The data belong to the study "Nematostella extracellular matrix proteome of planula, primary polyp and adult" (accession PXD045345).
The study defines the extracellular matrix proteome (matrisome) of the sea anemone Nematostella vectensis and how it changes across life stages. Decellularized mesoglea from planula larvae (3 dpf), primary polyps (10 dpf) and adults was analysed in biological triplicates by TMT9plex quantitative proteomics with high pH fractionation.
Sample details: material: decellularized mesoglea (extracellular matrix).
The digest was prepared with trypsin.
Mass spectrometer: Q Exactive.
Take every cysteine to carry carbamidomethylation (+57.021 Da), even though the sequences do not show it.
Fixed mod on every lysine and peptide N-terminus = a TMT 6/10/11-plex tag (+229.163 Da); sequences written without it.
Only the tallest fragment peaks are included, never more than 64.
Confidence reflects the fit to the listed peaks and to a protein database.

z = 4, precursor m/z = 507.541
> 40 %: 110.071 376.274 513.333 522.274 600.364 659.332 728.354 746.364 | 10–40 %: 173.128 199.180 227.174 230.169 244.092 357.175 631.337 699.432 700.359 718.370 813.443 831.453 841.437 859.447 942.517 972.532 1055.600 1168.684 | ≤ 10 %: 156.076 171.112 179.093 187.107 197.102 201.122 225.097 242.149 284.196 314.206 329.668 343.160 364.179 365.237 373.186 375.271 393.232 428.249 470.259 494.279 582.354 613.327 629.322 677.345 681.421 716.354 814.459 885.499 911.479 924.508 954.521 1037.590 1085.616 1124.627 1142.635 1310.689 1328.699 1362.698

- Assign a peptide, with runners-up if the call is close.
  {"YEHSILLGADVSHK": 0.99}

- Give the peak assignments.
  [(110.071, "Imm-H"), (171.112, "int. LG"), (173.128, "int. SI-CO"), (187.107, "int. VS"), (197.102, "int. HS-CO"), (199.180, "int. IL-CO"), (201.122, "int. SI"), (225.097, "int. HS"), (227.174, "int. IL"), (230.169, "intact tag"), (242.149, "int. LGA"), (244.092, "int. GAD"), (284.196, "int. LLG"), (314.206, "int. SIL"), (343.160, "int. GADV"), (357.175, "int. LGAD"), (365.237, "a1"), (376.274, "y1"), (393.232, "b1"), (494.279, "a2"), (513.333, "y2"), (522.274, "b2"), (582.354, "y3-H2O"), (600.364, "y3"), (631.337, "a3"), (659.332, "b3"), (681.421, "y4-H2O"), (699.432, "y4"), (718.370, "a4"), (728.354, "b4-H2O"), (746.364, "b4"), (814.459, "y5"), (831.453, "a5"), (841.437, "b5-H2O"), (859.447, "b5"), (885.499, "y6"), (924.508, "y7-H2O"), (942.517, "y7"), (954.521, "b6-H2O"), (972.532, "b6"), (1037.590, "y8-H2O"), (1055.600, "y8"), (1085.616, "b7"), (1124.627, "b8-H2O"), (1142.635, "b8"), (1168.684, "y9"), (1310.689, "b10-H2O"), (1328.699, "b10")]

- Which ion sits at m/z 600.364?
  m/z 600.364 is labelled y3, which refers to the last 3 residues (SHK), charge 1+.

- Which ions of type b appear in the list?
  b1, b2, b3, b4, b5, b6, b7, b8 and b10.